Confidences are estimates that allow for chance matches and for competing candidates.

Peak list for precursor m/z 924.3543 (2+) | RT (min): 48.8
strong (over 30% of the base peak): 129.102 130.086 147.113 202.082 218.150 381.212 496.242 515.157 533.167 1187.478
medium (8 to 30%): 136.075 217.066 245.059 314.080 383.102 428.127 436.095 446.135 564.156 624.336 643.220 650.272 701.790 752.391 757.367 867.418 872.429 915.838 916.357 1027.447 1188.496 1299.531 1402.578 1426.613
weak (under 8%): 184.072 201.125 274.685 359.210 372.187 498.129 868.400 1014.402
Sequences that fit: {"C[Pyro-carbamidomethyl]TSNSQC[Carbamidomethyl]C[Carbamidomethyl]DQKDYAK": "moderate"}
Precursor neutral mass: 1846.694 Da
Fragment assignments:
129.102,y1-H2O
130.086,y1-NH3
136.075,imm. Y
147.113,y1
184.072,internal SN-H2O
201.125,y2-NH3
202.082,internal SN
217.066,a2
218.150,y2
245.059,b2
314.080,b3-H2O
372.187,internal DQK
381.212,y3
428.127,b4-H2O
436.095,internal C[Carbamidomethyl]C[Carbamidomethyl]D
446.135,b4
496.242,y4
515.157,b5-H2O
533.167,b5
564.156,internal QC[Carbamidomethyl]C[Carbamidomethyl]D
624.336,y5
643.220,b6-H2O
701.790,y11++
752.391,y6
867.418,y7
915.838,precursor-NH3++
1027.447,y8
1187.478,y9
1402.578,y11

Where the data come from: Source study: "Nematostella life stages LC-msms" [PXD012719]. Species sampled: Nematostella vectensis. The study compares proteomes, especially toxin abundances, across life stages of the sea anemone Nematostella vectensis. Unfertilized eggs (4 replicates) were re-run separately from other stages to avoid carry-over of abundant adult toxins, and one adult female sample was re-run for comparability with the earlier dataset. The enzyme used for digestion was trypsin. Spectra from Q Exactive, fragmentation method HCD.